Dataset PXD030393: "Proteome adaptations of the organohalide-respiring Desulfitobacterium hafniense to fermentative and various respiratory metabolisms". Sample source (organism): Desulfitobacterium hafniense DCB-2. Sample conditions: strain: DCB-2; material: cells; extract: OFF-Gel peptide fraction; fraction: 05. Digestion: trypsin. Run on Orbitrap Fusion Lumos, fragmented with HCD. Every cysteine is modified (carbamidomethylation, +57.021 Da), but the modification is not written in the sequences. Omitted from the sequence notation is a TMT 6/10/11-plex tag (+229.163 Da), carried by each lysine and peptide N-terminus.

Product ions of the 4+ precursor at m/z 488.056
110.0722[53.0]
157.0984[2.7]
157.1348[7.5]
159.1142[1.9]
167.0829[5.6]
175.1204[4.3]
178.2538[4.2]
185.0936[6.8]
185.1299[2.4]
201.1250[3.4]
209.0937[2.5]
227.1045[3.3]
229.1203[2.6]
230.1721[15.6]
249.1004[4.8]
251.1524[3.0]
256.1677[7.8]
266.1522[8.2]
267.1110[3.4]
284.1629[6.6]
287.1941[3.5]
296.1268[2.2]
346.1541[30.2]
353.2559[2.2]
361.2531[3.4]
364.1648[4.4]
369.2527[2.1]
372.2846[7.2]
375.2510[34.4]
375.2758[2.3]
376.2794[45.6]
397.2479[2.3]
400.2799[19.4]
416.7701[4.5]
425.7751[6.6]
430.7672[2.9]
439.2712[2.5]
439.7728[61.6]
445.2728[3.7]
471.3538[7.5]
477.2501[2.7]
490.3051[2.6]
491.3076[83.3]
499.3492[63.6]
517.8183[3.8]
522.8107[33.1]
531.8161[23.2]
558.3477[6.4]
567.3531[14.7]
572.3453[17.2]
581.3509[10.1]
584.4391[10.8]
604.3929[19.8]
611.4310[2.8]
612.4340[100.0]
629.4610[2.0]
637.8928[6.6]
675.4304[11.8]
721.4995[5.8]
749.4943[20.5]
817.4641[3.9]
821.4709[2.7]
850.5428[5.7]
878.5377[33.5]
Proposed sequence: GIVLHEPSVLAIDK - 99%
Modifications: only the fixed ones | Molecular formula: C84[13C]8H155N19[15N]2O24 | Explained intensity: 90% | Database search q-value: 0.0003 | From protein: Cell shape-determining protein MreB (mreB, B8FZ06) | Residues: 23-36
Annotated peaks:
- 376.2794: y1
- 491.3076: y2
- 604.3929: y3
- 675.4304: y4
- 287.1941: b1
- 400.2799: b2
- 499.3492: b3
- 612.4340: b4
- 749.4943: b5
- 375.2510: b5(2+)
- 878.5377: b6
- 439.7728: b6(2+)
- 531.8161: b8(2+)
- 581.3509: b9(2+)
- 637.8928: b10(2+)
- 430.7672: b6-H2O(2+)
- 522.8107: b8-H2O(2+)
- 572.3453: b9-H2O(2+)
- 372.2846: a2
- 471.3538: a3
- 584.4391: a4
- 721.4995: a5
- 850.5428: a6
- 157.0984: internal PS-CO
- 157.1348: internal LA-CO
- 167.0829: internal PS-H2O
- 185.0936: internal PS
- 185.1299: internal LA
- 201.1250: internal ID-CO
- 209.0937: internal EP-H2O
- 227.1045: internal EP
- 229.1203: internal ID
- 249.1004: internal HE-H2O
- 251.1524: internal LH
- 266.1522: internal PSV-H2O
- 267.1110: internal HE
- 284.1629: internal PSV
- 346.1541: internal HEP-H2O
- 364.1648: internal HEP
- 397.2479: internal PSVL
- 477.2501: internal LHEP
- 110.0722: imm H
- 230.1721: cleaved tag